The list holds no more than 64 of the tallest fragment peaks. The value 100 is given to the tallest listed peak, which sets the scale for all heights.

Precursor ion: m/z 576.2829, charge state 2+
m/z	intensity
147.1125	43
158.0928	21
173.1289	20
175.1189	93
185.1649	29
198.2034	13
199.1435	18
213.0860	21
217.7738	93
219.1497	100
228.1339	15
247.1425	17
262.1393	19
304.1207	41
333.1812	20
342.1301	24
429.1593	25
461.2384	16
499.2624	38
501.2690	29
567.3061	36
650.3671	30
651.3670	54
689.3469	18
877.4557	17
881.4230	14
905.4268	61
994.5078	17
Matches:
1) FVTDIDEQGK (prob. 0.90)
Calculated monoisotopic mass: 1150.5506 Da
Error: +0.5 ppm
Cleavages seen: 4 of 9
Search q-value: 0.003
Protein: Cyclin-dependent kinase 4 (CDK6, E1BC36)
Residues: 265-274
Protein's organism: Bos taurus
Neutral mass: 1150.551 Da
Fragment assignments:
y1 147.1125
a2 219.1497
b2 247.1425
y4 461.2384
y6 689.3469
y8 905.4268

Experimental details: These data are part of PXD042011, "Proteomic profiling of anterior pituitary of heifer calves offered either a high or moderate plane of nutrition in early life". Organism: Bos taurus. Sample conditions: material: anterior pituitary; time: 21 weeks of age. Digestion was done with trypsin. The measurements used Q Exactive HF as the mass spectrometer and HCD for fragmentation.